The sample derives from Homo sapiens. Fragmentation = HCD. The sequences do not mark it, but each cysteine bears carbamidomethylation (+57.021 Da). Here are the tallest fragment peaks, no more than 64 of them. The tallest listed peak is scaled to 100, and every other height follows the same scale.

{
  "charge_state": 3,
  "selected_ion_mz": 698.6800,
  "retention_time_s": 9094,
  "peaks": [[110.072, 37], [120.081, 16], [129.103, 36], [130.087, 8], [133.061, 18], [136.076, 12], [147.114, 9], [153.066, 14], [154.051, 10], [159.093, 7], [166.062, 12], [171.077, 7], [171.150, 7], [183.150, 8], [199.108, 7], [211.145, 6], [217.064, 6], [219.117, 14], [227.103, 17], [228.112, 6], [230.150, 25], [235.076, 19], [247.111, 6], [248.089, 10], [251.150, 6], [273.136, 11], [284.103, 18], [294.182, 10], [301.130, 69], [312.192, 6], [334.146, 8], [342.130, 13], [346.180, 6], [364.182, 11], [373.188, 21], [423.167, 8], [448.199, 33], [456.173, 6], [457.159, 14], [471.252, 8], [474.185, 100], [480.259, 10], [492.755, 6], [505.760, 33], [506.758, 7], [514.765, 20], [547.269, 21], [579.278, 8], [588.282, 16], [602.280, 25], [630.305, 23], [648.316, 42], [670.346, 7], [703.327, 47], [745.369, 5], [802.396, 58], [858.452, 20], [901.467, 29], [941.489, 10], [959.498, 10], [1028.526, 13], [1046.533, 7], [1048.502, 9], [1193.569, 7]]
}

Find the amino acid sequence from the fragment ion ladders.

For the precursor at m/z 698.6800 in charge state 3+, the neutral mass is 2093.018 Da.

y series, reading in from the C-terminus, initial value water plus a proton (19.018):
y1 133.061: +114.043 = N
y2 248.089: +115.028 = D
y4 474.185: +226.096 = a gap, perhaps E + P
y5 602.280: +128.095 = K
y6 703.327: +101.047 = T
y7 802.396: +99.069 = V
y8 901.467: +99.071 = V
y9 1048.502: +147.035 = M(+15.99)
The last y ion falls 1045.52 short of MH+, which corresponds to an unresolved gap

Stepping through the b ions from the N-terminus, beginning from a proton (1.007):
b2 301.130: +300.123 = a gap, perhaps H + Y, or N + W
b3 448.199: +147.069 = F
b4 547.269: +99.070 = V
b5 648.316: +101.047 = T
b6 745.369: +97.053 = P
b7 858.452: +113.083 = L/I
b8 959.498: +101.046 = T
b9 1046.533: +87.035 = S
b10 1193.569: +147.036 = M(+15.99)

Together the steps give [300.123]FVTPLTSM[+15.9949]VVTK[226.096]DN, with each open stretch written as its mass. L stands for leucine or isoleucine, which have the same mass.

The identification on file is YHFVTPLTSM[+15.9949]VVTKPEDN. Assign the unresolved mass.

300.123 Da is YH, whose residues add up to 300.122.
226.096 Da is PE, whose residues add up to 226.095.
Calculated mass 2093.014 Da; observed 2093.018 Da.

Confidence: firm
What each peak is: imm(H) 110.07, imm(F) 120.08, y1 133.06, imm(Y) 136.08, int. PL-28 183.15, int. TP 199.11, int. PL 211.15, int. SM[+15.9949]-18 217.06, int. M[+15.9949]V-28 219.12, int. PE 227.10, int. TK 230.15, int. SM[+15.9949] 235.08, int. M[+15.9949]V 247.11, y2 248.09, a2 273.14, int. TPL-18 294.18, b2 301.13, int. TPL 312.19, int. SM[+15.9949]V 334.15, int. PED 342.13, int. M[+15.9949]VV 346.18, b6-18(2+) 364.18, b6(2+) 373.19, b3 448.20, y4-18 456.17, y4-17 457.16, b8-18(2+) 471.25, y4 474.19, b8(2+) 480.26, b9-18(2+) 514.77, b4 547.27, b10-18(2+) 588.28, y5 602.28, b5-18 630.31, b5 648.32, y6 703.33, b6 745.37, y7 802.40, b7 858.45, y8 901.47, b8-18 941.49, b8 959.50, b9-18 1028.53, b9 1046.53, y9 1048.50, b10 1193.57